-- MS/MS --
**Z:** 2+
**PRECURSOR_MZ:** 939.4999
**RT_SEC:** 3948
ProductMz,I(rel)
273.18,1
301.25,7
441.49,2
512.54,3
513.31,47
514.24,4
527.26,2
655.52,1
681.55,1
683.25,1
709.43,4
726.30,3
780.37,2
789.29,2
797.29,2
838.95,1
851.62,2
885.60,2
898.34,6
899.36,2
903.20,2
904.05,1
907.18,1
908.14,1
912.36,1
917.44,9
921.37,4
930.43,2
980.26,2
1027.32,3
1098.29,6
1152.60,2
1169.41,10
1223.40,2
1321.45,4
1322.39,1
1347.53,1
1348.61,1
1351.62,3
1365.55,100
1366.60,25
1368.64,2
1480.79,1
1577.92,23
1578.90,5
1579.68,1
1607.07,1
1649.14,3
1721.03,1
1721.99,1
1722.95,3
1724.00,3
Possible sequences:
- (+229.16)-APDPVAAETAAQGPTPR, very strong, 99%
Error: +0.4 ppm; Explained intensity: 78%; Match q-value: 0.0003; From protein: Acyl-CoA (8-3)-desaturase (FADS1, O60427); Residues: 2-18; Organism: Homo sapiens; Observed mass: 1876.985 Da; Residues whose order the peaks leave open: P2-D3, P4-V5, T9-A10, A11-Q12, G13-R17
Peak assignments: 1365.55 is y14+, 513.31 is b3+, 1366.60 is y14+ 13C, 1577.92 is y16+, 1169.41 is y12+, 301.25 is b1+, 898.34 is y9+, 1098.29 is y11+, 1578.90 is y16+ 13C, 709.43 is b5+, 1027.32 is y10+, 1351.62 is b12+, 726.30 is y7+, 980.26 is b8+, 527.26 is y5+, 899.36 is y9+ 13C

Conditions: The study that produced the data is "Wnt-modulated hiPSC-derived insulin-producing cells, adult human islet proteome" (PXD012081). The sample was obtained from Homo sapiens. Conditions of this sample: run type: fraction series; material: hiPSC-derived pancreatic endocrine cells and adult pancreatic islets (mixed in TMT pool); extract: basic pH reversed-phase peptide fraction. The enzyme used for digestion was trypsin. Mass spectrometer: Orbitrap Fusion. Fragmentation method: CID. Low-resolution MS/MS; allow 0.5 m/z on fragment masses.